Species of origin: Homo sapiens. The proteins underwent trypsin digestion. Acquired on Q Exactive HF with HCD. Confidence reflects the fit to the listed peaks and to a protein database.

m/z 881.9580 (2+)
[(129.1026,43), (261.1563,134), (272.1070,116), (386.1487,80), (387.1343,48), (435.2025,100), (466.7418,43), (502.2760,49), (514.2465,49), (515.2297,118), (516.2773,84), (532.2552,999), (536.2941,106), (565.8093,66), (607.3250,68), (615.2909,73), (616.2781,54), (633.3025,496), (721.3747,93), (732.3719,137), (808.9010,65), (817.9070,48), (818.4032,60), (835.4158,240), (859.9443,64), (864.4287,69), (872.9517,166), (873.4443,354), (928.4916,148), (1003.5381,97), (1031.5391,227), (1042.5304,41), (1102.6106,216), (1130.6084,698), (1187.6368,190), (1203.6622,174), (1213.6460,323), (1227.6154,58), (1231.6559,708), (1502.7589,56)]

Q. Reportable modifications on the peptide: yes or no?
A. Yes, it bears propionamide on C13.

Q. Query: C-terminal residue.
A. Lysine (K).

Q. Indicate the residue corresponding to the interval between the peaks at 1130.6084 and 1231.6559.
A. The observed gap, 101.0475, agrees with the residue mass of threonine (T), 101.0477.

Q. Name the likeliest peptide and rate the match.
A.
  RELHGQNPVVTPC(pam)NK	90%

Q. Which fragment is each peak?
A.
532.2552: y4
1231.6559: b11
1130.6084: b10
633.3025: y5
873.4443: parent-NH3^2+
1213.6460: b11-H2O
835.4158: b7
1031.5391: b9
1102.6106: a10
1203.6622: a11
872.9517: parent-H2O^2+
928.4916: y8
732.3719: y6
261.1563: y2
515.2297: y4-NH3
272.1070: internal PC(pam)
536.2941: b4
435.2025: y3
1003.5381: a9
721.3747: b6
516.2773: b9^2+
386.1487: internal PC(pam)N
615.2909: y5-H2O
607.3250: b11-H2O^2+
565.8093: b10^2+
808.9010: b14^2+
1227.6154: y11
1502.7589: b13
616.2781: y5-NH3
514.2465: y4-H2O
129.1026: y1-H2O
466.7418: b8^2+
1042.5304: y9

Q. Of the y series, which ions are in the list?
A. y2, y3, y4, y5, y6, y8, y9 and y11.